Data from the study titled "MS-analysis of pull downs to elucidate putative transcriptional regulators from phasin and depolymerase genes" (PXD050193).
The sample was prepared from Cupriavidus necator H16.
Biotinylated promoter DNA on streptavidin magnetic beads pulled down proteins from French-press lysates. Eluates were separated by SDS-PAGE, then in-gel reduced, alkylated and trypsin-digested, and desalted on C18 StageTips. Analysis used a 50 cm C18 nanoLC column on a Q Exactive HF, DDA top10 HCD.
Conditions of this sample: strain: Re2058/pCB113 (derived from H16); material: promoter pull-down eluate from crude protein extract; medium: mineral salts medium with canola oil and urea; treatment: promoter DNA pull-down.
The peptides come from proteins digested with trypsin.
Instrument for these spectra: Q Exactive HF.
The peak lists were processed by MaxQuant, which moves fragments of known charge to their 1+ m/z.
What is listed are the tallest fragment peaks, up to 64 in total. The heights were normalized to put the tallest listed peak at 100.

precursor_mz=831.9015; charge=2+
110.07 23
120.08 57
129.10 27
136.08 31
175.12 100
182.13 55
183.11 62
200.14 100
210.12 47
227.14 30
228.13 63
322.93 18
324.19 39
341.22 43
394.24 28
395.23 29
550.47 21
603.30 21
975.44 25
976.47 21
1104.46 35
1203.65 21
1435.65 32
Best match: QVLAFEAGEDEAIDR
How sure: 90%
Precursor mass error: -0.7 ppm
Share of listed intensity explained: 67%
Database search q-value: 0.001
Protein: Histidinol dehydrogenase (hisD, Q0K687)
Species: Cupriavidus necator
Order not shown by the fragments: Q1-V2, A4-F5, A7-D10, E11-D14
Annotation: F immonium = 120.08 | y1 = 175.12 | a2 = 200.14 | b2-H2O = 210.12 | b2 = 228.13 | b3-NH3 = 324.19 | b3 = 341.22 | b4-H2O = 394.24 | b4-NH3 = 395.23 | y5 = 603.30 | y9 = 975.44 | y10 = 1104.46 | y13 = 1435.65